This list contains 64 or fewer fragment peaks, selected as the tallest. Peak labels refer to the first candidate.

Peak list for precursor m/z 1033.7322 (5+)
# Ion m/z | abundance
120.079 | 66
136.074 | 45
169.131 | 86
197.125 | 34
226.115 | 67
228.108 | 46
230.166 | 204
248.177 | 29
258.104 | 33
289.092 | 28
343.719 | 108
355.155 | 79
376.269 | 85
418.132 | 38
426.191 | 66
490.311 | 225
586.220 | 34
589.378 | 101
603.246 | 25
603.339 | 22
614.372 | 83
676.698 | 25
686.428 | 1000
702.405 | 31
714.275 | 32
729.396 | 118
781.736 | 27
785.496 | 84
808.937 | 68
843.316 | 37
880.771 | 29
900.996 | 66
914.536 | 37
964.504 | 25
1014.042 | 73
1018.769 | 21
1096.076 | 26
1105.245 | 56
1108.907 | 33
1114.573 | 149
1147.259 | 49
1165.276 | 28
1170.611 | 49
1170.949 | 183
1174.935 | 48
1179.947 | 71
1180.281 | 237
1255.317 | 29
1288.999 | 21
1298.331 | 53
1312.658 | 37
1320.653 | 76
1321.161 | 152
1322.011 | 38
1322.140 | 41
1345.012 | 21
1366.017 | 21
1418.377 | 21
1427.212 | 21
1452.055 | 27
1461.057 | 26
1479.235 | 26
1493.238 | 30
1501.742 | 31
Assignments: 376.269 -> y1 +K(tmt), 490.311 -> y2 +N, 589.378 -> y3 +V, 686.428 -> y4 +P, 343.719 -> y4^2+, 785.496 -> y5 +V, 914.536 -> y6 +E, 1366.017 -> y31^3+, 614.372 -> b3 +(tmt)-RLD, 729.396 -> b4 +D, 808.937 -> b11^2+, 900.996 -> b13^2+ +AL, 1014.042 -> b15^2+ +PE, 1320.653 -> b20^2+, 880.771 -> b20^3+, 1427.212 -> b22^2+ +VN, 1114.573 -> b24^3+ +MK(tmt), 1179.947 -> b26^3+ +PV, 1479.235 -> y22-18^2+, 169.131 -> PV-28 internal, 197.125 -> PV internal, 226.115 -> PQ internal, 258.104 -> QE internal, 289.092 -> C(cam)Q internal, 355.155 -> PQE internal, 418.132 -> C(cam)QE internal, 426.191 -> PQEA internal, 586.220 -> PQEAC(cam) internal, 603.339 -> NMK(tmt) internal, 702.405 -> VNMK(tmt) internal, 714.275 -> PQEAC(cam)Q internal, 120.079 -> imm(F), 136.074 -> imm(Y), 230.166 -> tag ion, 1180.281 -> b26^3+ 13C, 1321.161 -> b20^2+ 13C
Candidate sequences:
1. (tmt)-RLDDNLLYLRDALPEYSTFDVNMK(tmt)PVPQEAC(cam)QEVPVNK(tmt) (prob. 90%)
Modified residues: a TMT 6/10/11-plex tag on the N-terminus, a TMT 6/10/11-plex tag on K24, carbamidomethylation on C31 and a TMT 6/10/11-plex tag on K38
Molecular formula: C221[13C]12H370N55[15N]3O69S2
Precursor mass error: -14.2 ppm
Share of listed intensity explained: 77%
Cleavages seen: 16 of 37
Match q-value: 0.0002
Protein: Large ribosomal subunit protein bL19m (Mrpl19, Q9D338)
Location: 182-219
Taxon: Mus musculus
Precursor neutral mass: 5163.625 Da
Order not shown by the fragments: R1-D3, N5-L7, Y8-D11, A12-L13, P14-E15, Y16-D20, V21-N22, M23-K24, P25-V26, P27-Q32

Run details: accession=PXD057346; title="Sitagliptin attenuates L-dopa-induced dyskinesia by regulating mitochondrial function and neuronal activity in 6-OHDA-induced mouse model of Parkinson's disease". Sample: Mus musculus. Sample details: run type: fraction series; material: striatum; mixed conditions: vehicle + L-dopa and sitagliptin + L-dopa; fraction: fraction 09. Protease used: trypsin. Instrument = Orbitrap Exploris 240; fragmentation = HCD.